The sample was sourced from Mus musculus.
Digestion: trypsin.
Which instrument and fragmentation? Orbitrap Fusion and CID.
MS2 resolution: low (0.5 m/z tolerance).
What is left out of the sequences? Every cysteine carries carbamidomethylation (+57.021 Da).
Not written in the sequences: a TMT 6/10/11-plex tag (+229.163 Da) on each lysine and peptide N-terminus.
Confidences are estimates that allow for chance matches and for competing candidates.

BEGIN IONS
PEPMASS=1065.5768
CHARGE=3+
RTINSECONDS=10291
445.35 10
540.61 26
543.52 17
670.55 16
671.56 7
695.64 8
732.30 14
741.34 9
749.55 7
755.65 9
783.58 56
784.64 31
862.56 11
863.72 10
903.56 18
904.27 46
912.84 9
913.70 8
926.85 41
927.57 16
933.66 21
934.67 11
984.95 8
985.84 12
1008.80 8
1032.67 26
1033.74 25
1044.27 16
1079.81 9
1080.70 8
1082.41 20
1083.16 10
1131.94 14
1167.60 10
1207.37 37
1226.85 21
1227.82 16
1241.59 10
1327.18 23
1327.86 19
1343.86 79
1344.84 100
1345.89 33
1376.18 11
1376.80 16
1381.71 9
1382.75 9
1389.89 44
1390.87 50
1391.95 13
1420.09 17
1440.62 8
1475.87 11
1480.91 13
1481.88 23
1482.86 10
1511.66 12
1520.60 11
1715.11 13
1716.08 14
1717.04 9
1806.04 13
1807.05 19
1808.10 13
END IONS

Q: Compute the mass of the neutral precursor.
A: 3193.709 Da, i.e. (m/z − 1.00728) × 3.

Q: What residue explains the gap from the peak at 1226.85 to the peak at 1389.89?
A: Taking the difference yields 163.04, in agreement with tyrosine (Y), residue mass 163.06.

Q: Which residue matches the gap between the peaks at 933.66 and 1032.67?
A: The gap comes to 99.01. The residue that fits is valine (V), residue mass 99.07.

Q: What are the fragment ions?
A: 543.52 [y5], 862.56 [y8 +FGD], 933.66 [y9 +A], 1032.67 [y10 +V], 1343.86 [y13 +PVD], 1480.91 [y14 +H], 741.34 [y14++], 1806.04 [y17 +PVE], 903.56 [y17++], 984.95 [y18++ +Y], 1376.18 [y25++], 445.35 [b2 +QS], 670.55 [b4 +PQ], 783.58 [b5 +L], 1008.80 [b7 +PQ], 1079.81 [b8 +A], 540.61 [b8++], 1226.85 [b9 +F], 1389.89 [b10 +Y], 695.64 [b10++], 1715.11 [b13 +PVE], 926.85 [b14++ +H], 1082.41 [b17++ +PVD], 1131.94 [b18++ +V], 1167.60 [b19++ +A], 671.56 [b4 iso1], 784.64 [b5 iso1], 934.67 [y9 iso1], 1227.82 [b9 iso1], 1716.08 [b13 iso1]

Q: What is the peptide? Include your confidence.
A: QSPQLPQAFYPVEHPVDVAFGDILAAR (0.90)

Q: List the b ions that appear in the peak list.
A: b2, b4, b5, b7, b8, b9, b10, b13, b14, b17, b18 and b19.

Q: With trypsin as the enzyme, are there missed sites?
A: Zero.

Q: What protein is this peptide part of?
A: Peptidyl-glycine alpha-amidating monooxygenase (Pam, P97467), residues 265 to 291.

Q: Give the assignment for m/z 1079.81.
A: m/z 1079.81 is due to b8, that is, the first 8 residues (QSPQLPQA), charge 1+.